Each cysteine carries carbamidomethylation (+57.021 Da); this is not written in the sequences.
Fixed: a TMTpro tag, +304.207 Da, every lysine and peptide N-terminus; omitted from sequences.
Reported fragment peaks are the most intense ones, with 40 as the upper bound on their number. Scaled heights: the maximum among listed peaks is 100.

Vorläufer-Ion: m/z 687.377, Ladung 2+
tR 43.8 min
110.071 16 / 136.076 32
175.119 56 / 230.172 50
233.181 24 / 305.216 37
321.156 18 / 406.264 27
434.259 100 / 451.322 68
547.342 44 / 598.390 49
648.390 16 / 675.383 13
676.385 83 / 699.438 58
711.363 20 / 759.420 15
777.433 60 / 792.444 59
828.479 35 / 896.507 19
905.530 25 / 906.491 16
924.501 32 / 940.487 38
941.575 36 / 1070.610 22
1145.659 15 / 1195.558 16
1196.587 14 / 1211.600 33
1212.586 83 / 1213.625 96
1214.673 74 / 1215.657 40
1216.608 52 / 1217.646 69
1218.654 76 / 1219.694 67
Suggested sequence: ESTLGIMYR (confidence 99%)
Modified residues: only the fixed ones | Monoisotopic mass: 1372.7345 Da | Bond coverage: 4 of 8 | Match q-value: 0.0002 | Protein match: Integrator complex subunit 8 (INTS8, Q75QN2) | Order not shown by the fragments: S2-G5, M7-Y8
Explained peaks: 136.076 imm. Y, 175.119 y_1, 305.216 cleaved tag, 321.156 y_2-NH3, 406.264 a_1, 434.259 b_1, 792.444 b_5, 905.530 b_6, 940.487 y_8

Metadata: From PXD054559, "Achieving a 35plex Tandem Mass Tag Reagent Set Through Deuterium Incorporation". Taxon: Homo sapiens. Experimental condition: material: cells. Proteolytic enzyme: trypsin. The method of fragmentation was HCD.